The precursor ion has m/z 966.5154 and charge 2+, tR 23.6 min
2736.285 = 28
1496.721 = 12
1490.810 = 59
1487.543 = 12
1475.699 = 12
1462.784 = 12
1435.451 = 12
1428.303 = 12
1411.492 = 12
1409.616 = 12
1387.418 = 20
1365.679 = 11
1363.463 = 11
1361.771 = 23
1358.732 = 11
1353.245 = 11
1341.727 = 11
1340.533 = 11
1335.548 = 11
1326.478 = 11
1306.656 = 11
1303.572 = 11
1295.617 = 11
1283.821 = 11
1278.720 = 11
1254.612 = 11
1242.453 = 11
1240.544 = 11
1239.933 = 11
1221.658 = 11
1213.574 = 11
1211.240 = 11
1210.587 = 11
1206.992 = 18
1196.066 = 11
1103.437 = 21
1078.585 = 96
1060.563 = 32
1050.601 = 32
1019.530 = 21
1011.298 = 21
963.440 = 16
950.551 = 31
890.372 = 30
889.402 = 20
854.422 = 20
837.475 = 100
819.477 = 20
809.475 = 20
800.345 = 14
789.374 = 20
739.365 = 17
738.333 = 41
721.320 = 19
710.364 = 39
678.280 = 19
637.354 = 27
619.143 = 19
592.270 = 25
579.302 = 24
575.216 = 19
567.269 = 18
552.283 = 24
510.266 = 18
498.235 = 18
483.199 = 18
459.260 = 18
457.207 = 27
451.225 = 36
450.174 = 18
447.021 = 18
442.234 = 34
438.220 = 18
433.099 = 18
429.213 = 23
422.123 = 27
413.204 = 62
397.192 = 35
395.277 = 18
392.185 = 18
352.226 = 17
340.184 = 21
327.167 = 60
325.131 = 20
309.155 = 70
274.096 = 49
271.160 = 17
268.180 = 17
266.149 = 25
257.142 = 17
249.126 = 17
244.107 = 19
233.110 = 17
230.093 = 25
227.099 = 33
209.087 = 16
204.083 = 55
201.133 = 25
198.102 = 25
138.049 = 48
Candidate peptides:
1. LPGSSQPAVLQPSVEPTQP (confidence 0.90)
Modified residues: none
Chemical formula: C85H138N22O29
Monoisotopic mass: 1931.0000 Da
Precursor mass error: +8.4 ppm
Bond coverage: 7 of 18
Order taken from the database: L1-G3, Q6-V9, P12-V14, P16-P19
Interpreted peaks:
854.422 → y8
268.180 → b3
442.234 → b5
837.475 → b9
950.551 → b10
1078.585 → b11
1361.771 → b14
1490.810 → b15
227.099 → y2-NH3
327.167 → y3-H2O
739.365 → y7-H2O
552.283 → b6-H2O
819.477 → b9-H2O
1060.563 → b11-H2O
809.475 → a9
1050.601 → a11
413.204 → int PSVE
457.207 → int PGSSQ
510.266 → int PSVEP

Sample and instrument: Taxon: Homo sapiens. The sample: run type: fraction series; strain: IHW09031; material: HLA-homozygous B lymphoblastoid cells; medium: RPMI with 15% fetal bovine serum and sodium pyruvate; extract: HLA-DQ-bound peptides (SPVL3 antibody affinity eluate); fraction: RP-HPLC fraction 20. Protease digestion: not performed. Instrument of acquisition: TripleTOF 5600.